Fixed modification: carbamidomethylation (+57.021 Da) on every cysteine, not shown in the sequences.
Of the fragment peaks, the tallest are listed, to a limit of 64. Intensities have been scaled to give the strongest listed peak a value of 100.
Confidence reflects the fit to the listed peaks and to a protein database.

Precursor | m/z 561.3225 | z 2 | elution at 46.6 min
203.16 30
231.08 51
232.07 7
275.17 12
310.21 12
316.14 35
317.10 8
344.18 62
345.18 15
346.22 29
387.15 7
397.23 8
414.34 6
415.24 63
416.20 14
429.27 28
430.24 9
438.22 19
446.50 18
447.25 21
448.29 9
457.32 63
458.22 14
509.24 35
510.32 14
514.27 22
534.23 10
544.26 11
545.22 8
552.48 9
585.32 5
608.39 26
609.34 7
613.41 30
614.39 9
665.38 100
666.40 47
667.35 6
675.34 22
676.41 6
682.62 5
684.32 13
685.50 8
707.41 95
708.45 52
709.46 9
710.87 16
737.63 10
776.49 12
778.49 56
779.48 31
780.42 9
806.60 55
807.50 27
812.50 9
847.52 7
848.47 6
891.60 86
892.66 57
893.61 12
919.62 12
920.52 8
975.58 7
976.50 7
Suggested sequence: MVIIGVAQYK
Conf.: 0.99
Calculated monoisotopic mass: 1120.6315 Da | Error: -0.9 ppm | Explained intensity: 59% | Backbone bonds with an ion: 8 of 9 | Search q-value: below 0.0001 | Precursor neutral mass: 1120.630 Da
Identified fragments:
  203.16 a_2
  231.08 b_2
  310.21 y_2
  316.14 a_3
  344.18 b_3
  429.27 a_4
  438.22 y_3
  446.50 y_8^2
  457.32 b_4
  458.22 b_4 isotope
  509.24 y_4
  510.32 y_4 isotope
  514.27 b_5
  552.48 prec-H2O^2
  585.32 a_6
  608.39 y_5
  609.34 y_5 isotope
  613.41 b_6
  614.39 b_6 isotope
  665.38 y_6
  666.40 y_6 isotope
  684.32 b_7
  778.49 y_7
  779.48 y_7 isotope
  812.50 b_8
  891.60 y_8
  892.66 y_8 isotope
  975.58 b_9

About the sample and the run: The sample under study is from Cutibacterium granulosum DSM 20700. Digestion: trypsin. Precursors were fragmented using CID; instrument: Orbitrap Fusion Lumos. The fragment scans are low resolution (about ±0.5 m/z).